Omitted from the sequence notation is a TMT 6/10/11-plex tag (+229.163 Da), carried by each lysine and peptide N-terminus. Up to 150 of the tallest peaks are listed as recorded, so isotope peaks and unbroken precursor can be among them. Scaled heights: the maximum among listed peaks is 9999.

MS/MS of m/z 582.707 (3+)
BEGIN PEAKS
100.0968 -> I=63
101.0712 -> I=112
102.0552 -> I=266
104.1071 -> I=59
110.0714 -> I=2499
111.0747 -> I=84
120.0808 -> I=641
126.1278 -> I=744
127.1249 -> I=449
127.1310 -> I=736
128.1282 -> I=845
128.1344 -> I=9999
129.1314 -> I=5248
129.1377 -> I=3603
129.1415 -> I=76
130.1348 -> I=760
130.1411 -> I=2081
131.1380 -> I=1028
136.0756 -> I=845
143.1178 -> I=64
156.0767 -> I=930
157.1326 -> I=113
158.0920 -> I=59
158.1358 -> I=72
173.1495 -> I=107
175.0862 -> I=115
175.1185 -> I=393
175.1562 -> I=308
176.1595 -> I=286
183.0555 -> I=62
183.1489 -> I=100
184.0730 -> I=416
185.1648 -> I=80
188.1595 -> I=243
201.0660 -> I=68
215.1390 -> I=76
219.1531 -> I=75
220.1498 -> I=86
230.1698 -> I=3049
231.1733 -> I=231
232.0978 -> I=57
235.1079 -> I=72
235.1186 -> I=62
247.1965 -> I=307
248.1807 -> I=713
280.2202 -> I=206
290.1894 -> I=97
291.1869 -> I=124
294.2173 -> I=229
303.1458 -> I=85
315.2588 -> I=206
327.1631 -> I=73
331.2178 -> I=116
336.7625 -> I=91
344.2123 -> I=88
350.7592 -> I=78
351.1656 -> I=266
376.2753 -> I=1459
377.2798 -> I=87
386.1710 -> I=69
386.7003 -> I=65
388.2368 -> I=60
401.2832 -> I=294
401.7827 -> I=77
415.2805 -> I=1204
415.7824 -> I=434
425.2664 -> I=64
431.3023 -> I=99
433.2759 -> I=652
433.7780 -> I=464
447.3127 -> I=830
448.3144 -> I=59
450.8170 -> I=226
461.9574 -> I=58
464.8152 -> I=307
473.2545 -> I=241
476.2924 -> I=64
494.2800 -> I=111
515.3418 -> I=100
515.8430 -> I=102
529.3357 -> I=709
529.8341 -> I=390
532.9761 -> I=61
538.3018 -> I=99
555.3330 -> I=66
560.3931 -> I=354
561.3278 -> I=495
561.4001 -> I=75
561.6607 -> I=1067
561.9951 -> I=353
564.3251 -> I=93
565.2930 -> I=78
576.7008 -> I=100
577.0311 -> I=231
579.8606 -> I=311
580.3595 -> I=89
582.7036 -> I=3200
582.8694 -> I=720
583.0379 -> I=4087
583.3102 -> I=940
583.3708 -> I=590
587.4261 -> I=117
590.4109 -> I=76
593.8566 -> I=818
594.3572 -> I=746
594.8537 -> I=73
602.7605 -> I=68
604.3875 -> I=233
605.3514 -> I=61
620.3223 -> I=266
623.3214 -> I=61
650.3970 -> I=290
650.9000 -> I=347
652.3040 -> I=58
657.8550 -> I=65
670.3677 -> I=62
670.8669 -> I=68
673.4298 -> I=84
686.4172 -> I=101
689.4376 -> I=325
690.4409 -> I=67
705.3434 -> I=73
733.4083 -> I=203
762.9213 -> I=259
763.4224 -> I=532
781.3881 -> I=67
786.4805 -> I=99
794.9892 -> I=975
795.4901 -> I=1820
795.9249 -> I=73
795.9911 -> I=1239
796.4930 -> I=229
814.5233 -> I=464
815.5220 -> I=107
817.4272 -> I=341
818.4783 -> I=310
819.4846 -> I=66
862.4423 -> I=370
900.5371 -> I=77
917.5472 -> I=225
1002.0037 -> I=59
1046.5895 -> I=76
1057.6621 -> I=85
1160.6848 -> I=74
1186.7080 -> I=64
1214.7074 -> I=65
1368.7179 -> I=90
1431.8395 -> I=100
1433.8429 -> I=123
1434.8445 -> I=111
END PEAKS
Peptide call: KLEVEELAK
Estimated confidence: confident
PTMs: only the fixed ones; Calculated mass: 1745.0907 Da; Bonds covered: 8 of 8; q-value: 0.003; From protein: CG4 (cg4, O15797); Residues: 806-814; Order not shown by the fragments: none
Peak assignments:
- 102.0552: immonium E
- 126.1278: reporter
- 127.1249: reporter
- 127.1310: reporter
- 128.1282: reporter
- 128.1344: reporter
- 129.1314: reporter
- 129.1377: reporter
- 129.1415: reporter
- 130.1348: reporter
- 130.1411: reporter
- 131.1380: reporter
- 230.1698: cleaved tag
- 231.1733: cleaved tag isotope
- 294.2173: b1++
- 350.7592: b2++
- 376.2753: y1
- 377.2798: y1 isotope
- 415.2805: b3++
- 415.7824: b3++ isotope
- 447.3127: y2
- 448.3144: y2 isotope
- 464.8152: b4++
- 529.3357: b5++
- 529.8341: b5++ isotope
- 560.3931: y3
- 561.4001: y3 isotope
- 576.7008: precursor-H2O+++
- 577.0311: precursor-NH3+++
- 582.7036: precursor+++
- 583.0379: precursor+++ isotope
- 583.3708: precursor+++ 2nd isotope
- 587.4261: b1
- 593.8566: b6++
- 594.3572: b6++ isotope
- 594.8537: b6++ 2nd isotope
- 650.3970: b7++
- 650.9000: b7++ isotope
- 689.4376: y4
- 690.4409: y4 isotope
- 818.4783: y5
- 819.4846: y5 isotope
- 917.5472: y6
- 1046.5895: y7
- 1057.6621: b5
- 1186.7080: b6

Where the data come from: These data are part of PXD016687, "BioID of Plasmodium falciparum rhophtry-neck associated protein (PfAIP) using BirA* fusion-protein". This one is from Plasmodium falciparum. Sample details: material: schizont-infected erythrocytes; genotype: PfAIP-2xFKBP-GFP with mCherry-FRB-BirA* ligase; extract: streptavidin enrichment of biotinylated proteins; method: TMT labelling, nanoLC-MS/MS Q Exactive Plus, positive DDA; mixed samples: rapalog-treated and untreated. The proteins were cleaved with trypsin.